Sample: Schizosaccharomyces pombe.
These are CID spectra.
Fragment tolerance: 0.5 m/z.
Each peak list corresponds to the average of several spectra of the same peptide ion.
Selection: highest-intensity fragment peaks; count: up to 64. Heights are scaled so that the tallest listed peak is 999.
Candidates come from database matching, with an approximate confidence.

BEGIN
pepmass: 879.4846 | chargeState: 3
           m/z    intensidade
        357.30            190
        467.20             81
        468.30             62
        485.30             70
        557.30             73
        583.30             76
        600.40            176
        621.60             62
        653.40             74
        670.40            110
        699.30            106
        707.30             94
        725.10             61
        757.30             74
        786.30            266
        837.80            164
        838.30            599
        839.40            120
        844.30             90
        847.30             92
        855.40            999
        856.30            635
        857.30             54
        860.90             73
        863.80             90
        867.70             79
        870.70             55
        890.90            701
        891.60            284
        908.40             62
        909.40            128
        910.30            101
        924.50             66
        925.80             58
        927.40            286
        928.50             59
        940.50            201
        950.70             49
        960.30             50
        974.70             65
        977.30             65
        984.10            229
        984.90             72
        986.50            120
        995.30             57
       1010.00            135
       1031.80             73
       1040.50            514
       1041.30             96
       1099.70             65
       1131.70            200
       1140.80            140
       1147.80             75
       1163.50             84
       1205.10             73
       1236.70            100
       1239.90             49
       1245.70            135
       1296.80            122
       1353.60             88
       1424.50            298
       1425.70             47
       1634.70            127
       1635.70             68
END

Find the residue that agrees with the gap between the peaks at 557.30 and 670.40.
With a residue mass of 113.08, leucine or isoleucine (L/I) matches the gap of 113.10.

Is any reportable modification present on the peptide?
None to report.

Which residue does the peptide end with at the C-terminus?
K, that is, lysine.

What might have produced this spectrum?
NLDTILSVAPDLADVLLSSVDQPLK (confidence 0.99)

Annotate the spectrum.
855.40 y16++
890.90 y17++
838.30 b8-H2O
1040.50 y20++
927.40 b9
786.30 y7
984.10 y19++
940.50 y18++
1131.70 b22-H2O++
357.30 y3
600.40 y5
1140.80 b22++
1245.70 b24++
1010.00 b20-H2O++
909.40 b9-H2O
986.50 y9
670.40 b6
699.30 y6
1236.70 b24-H2O++
467.20 y4-H2O
583.30 y5-NH3
1147.80 y22++
757.30 b7
1205.10 y23++
557.30 b5
485.30 y4
1099.70 y10
928.50 b9 M+1
925.80 b18++

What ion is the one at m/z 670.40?
mz=670.40; ion=b6; description=the first 6 residues (NLDTIL), charge 1+

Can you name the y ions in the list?
y3, y4, y5, y6, y7, y9, y10, y16, y17, y18, y19, y20, y22 and y23.

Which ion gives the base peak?
m/z 855.40 is y16++: the last 16 residues (PDLADVLLSSVDQPLK), charge 2+.